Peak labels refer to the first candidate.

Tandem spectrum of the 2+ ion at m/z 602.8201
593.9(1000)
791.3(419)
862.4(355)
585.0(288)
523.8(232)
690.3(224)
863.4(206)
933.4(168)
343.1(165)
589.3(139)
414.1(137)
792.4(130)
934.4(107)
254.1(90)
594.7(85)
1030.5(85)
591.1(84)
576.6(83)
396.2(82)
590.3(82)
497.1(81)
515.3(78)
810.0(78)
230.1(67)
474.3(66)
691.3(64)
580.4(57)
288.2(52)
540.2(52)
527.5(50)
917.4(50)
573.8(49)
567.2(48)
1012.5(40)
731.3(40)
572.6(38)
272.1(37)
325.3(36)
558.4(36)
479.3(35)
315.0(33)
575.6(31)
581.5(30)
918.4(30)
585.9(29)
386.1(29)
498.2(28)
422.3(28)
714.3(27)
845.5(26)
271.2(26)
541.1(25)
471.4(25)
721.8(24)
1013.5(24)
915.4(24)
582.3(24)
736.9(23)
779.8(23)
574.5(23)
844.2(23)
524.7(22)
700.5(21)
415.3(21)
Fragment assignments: y2 +IR (288.2) | y3 +W (474.3) | y4 +D (589.3) | y5 +T (690.3) | y6 +T (791.3) | y7 +A (862.4) | y8 +A (933.4) | y9(2+) +L (523.8) | b3 +ASL (272.1) | b4 +A (343.1) | b5 +A (414.1) | b6 +T (515.3) | b8 +TD (731.3) | b9 +W (917.4) | b10 +I (1030.5) | y2-NH3 (271.2) | y7-NH3 (845.5) | y8-H2O (915.4) | b3-H2O (254.1) | b4-H2O (325.3) | b6-H2O (497.1) | b10-H2O (1012.5) | b5-H2O or y6(2+) (396.2) | prec-H2O(2+) (593.9) | b5 iso1 (415.3) | b6-H2O iso1 (498.2) | y5 iso1 (691.3) | y6 iso1 (792.4) | y7 iso1 (863.4) | b9 iso1 (918.4) | y8 iso1 (934.4) | b10-H2O iso1 (1013.5)
Likeliest peptide: ASLAATTDWIR
Confidence: near certain
Lower-ranked matches: n/a
Modified residues: none | Formula: C53H85N15O17 | Precursor mass error: +0.7 ppm | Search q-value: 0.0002 | Precursor neutral mass: 1203.626 Da

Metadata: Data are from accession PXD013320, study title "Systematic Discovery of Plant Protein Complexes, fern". The origin of the sample is Ceratopteris richardii. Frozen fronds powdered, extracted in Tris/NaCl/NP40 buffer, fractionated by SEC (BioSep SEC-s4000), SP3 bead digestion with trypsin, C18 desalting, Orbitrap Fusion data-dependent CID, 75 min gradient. Sample conditions: run type: fraction series; material: frond extract; extract: native extract, size exclusion chromatography. Digestion: trypsin. The experiment used Orbitrap Fusion as its mass spectrometer. Fragment masses are of low resolution, good to about 0.5 m/z.